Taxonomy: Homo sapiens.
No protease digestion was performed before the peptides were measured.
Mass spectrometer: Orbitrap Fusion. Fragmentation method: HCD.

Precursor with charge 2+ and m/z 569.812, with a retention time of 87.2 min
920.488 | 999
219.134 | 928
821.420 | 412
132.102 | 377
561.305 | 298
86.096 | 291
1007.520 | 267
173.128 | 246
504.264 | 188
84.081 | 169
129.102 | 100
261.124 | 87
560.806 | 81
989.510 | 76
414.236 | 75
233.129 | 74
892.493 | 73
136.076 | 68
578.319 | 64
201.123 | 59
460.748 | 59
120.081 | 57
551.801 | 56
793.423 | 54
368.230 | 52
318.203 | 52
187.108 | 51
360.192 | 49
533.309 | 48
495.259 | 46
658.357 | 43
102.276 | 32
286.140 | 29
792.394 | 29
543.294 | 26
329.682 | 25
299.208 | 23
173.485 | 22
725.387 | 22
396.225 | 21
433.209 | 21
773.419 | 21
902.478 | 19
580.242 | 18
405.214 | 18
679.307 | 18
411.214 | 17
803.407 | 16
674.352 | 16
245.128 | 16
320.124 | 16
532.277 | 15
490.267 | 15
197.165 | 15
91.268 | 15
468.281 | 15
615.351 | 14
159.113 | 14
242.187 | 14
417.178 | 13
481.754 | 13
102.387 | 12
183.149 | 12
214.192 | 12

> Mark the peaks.
920.488 (b8), 219.134 (y2), 821.420 (b7), 132.102 (y1), 561.305 (b5), 86.096 (immonium L/I), 1007.520 (b9), 504.264 (b9^2), 84.081 (immonium K-17), 261.124 (int PY), 560.806 (precursor-18^2), 989.510 (b9-18), 414.236 (b4), 233.129 (int PY-28), 892.493 (a8), 136.076 (immonium Y), 578.319 (y5), 201.123 (y2-18), 460.748 (b8^2), 120.081 (immonium F), 793.423 (a7), 318.203 (y3), 187.108 (int VS), 360.192 (int PYV), 533.309 (a5), 495.259 (b9-18^2), 658.357 (b6), 286.140 (int LGD), 543.294 (b5-18), 329.682 (b6^2), 299.208 (b3), 725.387 (y6), 396.225 (b4-18), 433.209 (int LGDF), 902.478 (b8-18), 411.214 (b7^2), 803.407 (b7-18), 245.128 (int FP), 320.124 (int GDF), 159.113 (int VS-28), 242.187 (b2), 417.178 (int GDFP), 214.192 (a2)

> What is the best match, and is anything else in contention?
KLGDFPYVSI
P(correct): 0.99

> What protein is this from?
UBX domain-containing protein 7 (UBXN7, O94888), residues 221 to 230.

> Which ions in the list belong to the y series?
y1, y2, y3, y5 and y6.

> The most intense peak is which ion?
The ion b8 gives the peak at m/z 920.488; it corresponds to the first 8 residues (KLGDFPYV), charge 1+.

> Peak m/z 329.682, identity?
It is b6^2 at m/z 329.682: the first 6 residues (KLGDFP), charge 2+.